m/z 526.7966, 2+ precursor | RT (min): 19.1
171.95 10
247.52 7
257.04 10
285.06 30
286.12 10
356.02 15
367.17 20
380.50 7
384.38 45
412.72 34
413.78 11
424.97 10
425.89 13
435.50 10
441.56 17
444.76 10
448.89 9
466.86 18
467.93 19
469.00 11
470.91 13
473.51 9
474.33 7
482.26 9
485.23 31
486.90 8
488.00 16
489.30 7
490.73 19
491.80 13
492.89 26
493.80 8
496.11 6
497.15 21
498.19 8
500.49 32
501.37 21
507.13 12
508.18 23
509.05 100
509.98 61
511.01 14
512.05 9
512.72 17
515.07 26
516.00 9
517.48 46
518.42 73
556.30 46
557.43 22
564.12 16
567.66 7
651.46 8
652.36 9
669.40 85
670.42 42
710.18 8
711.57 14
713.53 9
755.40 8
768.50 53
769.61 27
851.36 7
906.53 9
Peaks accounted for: 485.23 y4, 556.30 y5, 669.40 y6, 768.50 y7, 441.56 y8++, 171.95 b2, 285.06 b3, 384.38 b4, 497.15 b5, 906.53 b9, 651.46 y6-H2O, 652.36 y6-NH3, 489.30 y9-H2O++, 367.17 b4-NH3, 517.48 p-H2O++, 498.19 b5 isotope, 557.43 y5 isotope, 670.42 y6 isotope, 769.61 y7 isotope
Candidate: GNIVIASNHK (99%)
Modifications: none
Molecular formula: C45H77N15O14
Mass error: +1.1 ppm
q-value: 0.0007

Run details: The sample was taken from Clostridioides difficile 050-P50-2011. The sample: material: cells (cytoplasmic proteome); genotype: wild type; treatment: high iron; dose: 15 µM iron; time: exponential growth phase; medium: Clostridium difficile minimal medium (CDMM). Proteins were proteolysed with trypsin. Instrument = LTQ Orbitrap Elite; fragmentation = CID. The fragment scans are low resolution (about ±0.5 m/z).